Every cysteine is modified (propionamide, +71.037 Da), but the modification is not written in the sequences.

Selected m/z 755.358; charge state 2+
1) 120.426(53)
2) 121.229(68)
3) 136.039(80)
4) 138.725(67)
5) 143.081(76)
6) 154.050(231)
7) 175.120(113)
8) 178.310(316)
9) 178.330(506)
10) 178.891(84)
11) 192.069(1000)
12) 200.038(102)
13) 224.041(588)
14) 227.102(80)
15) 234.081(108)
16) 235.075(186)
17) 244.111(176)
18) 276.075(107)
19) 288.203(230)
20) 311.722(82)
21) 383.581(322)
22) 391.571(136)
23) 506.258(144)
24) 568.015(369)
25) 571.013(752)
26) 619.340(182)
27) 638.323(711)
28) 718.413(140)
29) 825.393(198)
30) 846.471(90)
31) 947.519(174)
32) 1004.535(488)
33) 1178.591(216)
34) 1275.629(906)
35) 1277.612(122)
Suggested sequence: SM(+15.99)PCGTQVITTER
How sure: confident, 99%
Modified residues: oxidation on M2 | Formula: C60H104N18O23S2 | Theoretical neutral mass: 1508.6963 Da | Share of listed intensity explained: 36% | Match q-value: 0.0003 | Neutral mass: 1508.701 Da | Stretches of unproven order: S1-M2, T10-E12
Ions assigned:
175.120  y(1)
235.075  b(2)
506.258  y(4)
619.340  y(5)
638.323  y(11) 2+
718.413  y(6)
846.471  y(7)
947.519  y(8)
1004.535  y(9)
1178.591  y(10)
1275.629  y(11)

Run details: In vitro ubiquitinated recombinant DMC1 reduced with DTT, alkylated with acrylamide, FASP trypsin digestion; nanoLC (EASY-nLC 1200, C18) on Orbitrap Fusion Lumos, data-dependent HCD MS/MS. The protease used was trypsin. The instrument used was Orbitrap Fusion Lumos.